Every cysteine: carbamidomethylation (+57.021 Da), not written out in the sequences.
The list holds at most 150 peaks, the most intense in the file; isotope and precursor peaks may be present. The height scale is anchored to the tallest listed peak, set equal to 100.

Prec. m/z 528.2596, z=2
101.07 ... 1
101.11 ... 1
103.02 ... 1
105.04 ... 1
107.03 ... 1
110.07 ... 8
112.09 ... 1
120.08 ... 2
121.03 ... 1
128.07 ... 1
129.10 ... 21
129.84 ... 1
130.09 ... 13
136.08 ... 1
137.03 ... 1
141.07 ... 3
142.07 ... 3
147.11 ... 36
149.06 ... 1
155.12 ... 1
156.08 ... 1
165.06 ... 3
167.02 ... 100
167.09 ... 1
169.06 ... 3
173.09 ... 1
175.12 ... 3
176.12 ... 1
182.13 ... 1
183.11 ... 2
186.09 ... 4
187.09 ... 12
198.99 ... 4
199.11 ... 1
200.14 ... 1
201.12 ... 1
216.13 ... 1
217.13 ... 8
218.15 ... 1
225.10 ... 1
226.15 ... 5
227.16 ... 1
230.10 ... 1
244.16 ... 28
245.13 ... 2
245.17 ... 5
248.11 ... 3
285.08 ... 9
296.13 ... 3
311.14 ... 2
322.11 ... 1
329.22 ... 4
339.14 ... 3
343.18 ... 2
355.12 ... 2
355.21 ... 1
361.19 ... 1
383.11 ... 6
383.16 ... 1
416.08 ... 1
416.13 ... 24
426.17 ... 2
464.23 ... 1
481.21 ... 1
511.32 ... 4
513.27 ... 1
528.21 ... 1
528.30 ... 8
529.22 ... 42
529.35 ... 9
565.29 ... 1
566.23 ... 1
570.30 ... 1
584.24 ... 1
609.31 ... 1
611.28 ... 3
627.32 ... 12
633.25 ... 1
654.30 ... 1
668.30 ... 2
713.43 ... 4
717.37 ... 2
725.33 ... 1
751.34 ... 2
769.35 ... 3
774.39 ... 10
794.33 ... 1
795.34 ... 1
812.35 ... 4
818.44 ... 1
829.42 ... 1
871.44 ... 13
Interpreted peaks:
101.11  Imm-K
110.07  Imm-H
129.10  y_1-18
130.09  y_1-17
147.11  y_1
226.15  y_2-18
227.16  y_2-18+i
244.16  y_2
245.17  y_2+i
311.14  a_3
339.14  b_3
383.16  internal HSGT
426.17  b_4
566.23  b_6-18
584.24  b_6
717.37  y_7
794.33  b_8-18
812.35  b_8
Peptide: [Carbamyl]-TGHSGTLDPK
P(correct): 85%
PTMs: carbamylation on the N-terminus
Mass error: +0.3 ppm
Share of listed intensity explained: 28%
Bonds covered: 5 of 9
Protein: H/ACA ribonucleoprotein complex subunit DKC1 (DKC1, O60832)

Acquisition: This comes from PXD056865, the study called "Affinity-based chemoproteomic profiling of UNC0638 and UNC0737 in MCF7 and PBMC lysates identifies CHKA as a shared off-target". The material is from Homo sapiens. The sample: strain: peripheral blood mononuclear cells; material: whole cell lysate; extract: affinity pull-down on immobilised UNC0965 (biotinylated UNC0638). Proteins were proteolysed with trypsin. What were the spectra measured on? Q Exactive. Fragment peaks have been charge-reduced to 1+ wherever their charge could be determined.